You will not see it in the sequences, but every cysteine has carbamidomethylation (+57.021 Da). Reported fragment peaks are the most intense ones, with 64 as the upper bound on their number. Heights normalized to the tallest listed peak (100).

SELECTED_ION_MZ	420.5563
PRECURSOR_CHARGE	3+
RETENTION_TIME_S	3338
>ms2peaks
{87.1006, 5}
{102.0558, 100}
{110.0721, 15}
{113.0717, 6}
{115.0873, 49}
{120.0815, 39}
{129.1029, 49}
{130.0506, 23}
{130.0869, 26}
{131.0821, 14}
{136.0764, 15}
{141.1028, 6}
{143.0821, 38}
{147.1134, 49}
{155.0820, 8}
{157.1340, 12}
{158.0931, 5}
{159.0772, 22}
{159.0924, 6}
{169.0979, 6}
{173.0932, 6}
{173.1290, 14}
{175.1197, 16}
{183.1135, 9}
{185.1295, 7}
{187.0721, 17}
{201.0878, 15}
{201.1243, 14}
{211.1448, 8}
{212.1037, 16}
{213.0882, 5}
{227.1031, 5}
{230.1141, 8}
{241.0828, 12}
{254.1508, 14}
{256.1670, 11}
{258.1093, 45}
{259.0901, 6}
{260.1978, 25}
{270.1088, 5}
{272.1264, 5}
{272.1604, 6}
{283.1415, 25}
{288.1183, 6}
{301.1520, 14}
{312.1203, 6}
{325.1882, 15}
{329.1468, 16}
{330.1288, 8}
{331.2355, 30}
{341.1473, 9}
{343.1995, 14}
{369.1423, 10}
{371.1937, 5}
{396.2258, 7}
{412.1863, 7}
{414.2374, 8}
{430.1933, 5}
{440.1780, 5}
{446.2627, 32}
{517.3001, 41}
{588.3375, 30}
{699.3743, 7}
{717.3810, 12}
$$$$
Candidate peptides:
  AALSAEEAADALK	0.99
Mods: none | Precursor error: +5.2 ppm | Backbone bonds with an ion: 11 of 12 | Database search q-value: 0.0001 | Observed mass: 1258.647 Da
Fragment assignments:
* 102.06 = E immonium
* 115.09 = a2
* 129.10 = y1-18
* 130.09 = y1-17
* 143.08 = b2
* 147.11 = y1
* 254.15 = internal ALS-18
* 256.17 = b3
* 258.11 = internal AAD
* 260.20 = y2
* 270.11 = internal SAE-18
* 272.13 = internal EAA
* 272.16 = internal ALS
* 288.12 = internal SAE
* 312.12 = internal AEE-18
* 325.19 = b4-18
* 329.15 = internal AADA
* 330.13 = internal AEE
* 331.24 = y3
* 343.20 = b4
* 371.19 = internal ADAL
* 396.23 = b5-18
* 414.24 = b5
* 446.26 = y4
* 517.30 = y5
* 588.34 = y6
* 699.37 = y7-18
* 717.38 = y7

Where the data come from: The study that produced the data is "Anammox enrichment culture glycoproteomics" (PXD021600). The study's record names Candidatus Kuenenia stuttgartensis and Candidatus Brocadia sapporoensis. The sample: material: enrichment culture biomass. Digestion enzyme: trypsin. Peptides were fragmented with HCD and the spectra were recorded on Q Exactive.